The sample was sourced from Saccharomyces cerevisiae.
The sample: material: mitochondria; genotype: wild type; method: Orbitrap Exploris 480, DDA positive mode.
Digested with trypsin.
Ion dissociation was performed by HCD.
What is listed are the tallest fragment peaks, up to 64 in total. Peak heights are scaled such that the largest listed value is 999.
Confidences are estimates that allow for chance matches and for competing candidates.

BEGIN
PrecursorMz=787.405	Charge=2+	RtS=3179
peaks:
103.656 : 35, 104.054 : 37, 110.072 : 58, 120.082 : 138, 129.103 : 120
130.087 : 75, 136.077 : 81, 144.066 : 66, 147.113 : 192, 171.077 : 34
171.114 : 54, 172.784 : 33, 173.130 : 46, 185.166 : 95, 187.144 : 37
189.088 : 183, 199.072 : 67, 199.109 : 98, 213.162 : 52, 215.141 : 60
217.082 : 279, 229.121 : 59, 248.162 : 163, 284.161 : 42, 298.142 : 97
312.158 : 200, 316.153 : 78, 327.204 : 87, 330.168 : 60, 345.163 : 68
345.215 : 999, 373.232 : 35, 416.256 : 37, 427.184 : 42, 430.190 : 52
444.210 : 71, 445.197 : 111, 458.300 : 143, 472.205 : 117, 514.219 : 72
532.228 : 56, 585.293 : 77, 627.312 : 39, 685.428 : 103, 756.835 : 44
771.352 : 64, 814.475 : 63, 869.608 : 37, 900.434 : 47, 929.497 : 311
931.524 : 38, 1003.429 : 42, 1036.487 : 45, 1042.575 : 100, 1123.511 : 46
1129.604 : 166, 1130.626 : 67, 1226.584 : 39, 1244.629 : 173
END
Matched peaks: y1+ +K 147.11, y2+ +T 248.16, y3+ +P 345.22, y4+ +I 458.30, y7+ +GGI 685.43, y8+ +E 814.48, y9+ +D 929.50, y10+ +I 1042.58, b2+ +DT 217.08, b3+ +L 330.17, b4+ +D 445.20, b5+ +S 532.23, b10+ 1003.43, y1-H2O+ 129.10, y1-NH3+ 130.09, y3-H2O+ 327.20, b2-H2O+ 199.07, b3-H2O+ 312.16, b4-H2O+ 427.18, b5-H2O+ 514.22, a2+ 189.09, internal GI 171.11, internal TL-CO 187.14, internal PT 199.11, internal TL 215.14, internal LD 229.12, internal LDS-H2O 298.14, internal LDS 316.15
Top candidate: DTLDSIDEGGIIPTK
Posterior probability: 99%
Next best: none
Modified residues: none | Elemental formula: C67H112N16O27 | Monoisotopic mass: 1572.7883 Da | Share of listed intensity explained: 67% | Cleavages seen: 12 of 14 | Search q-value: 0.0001 | Species: Saccharomyces cerevisiae | Observed mass: 1572.795 Da | Order not fixed by the main ion series: D1-T2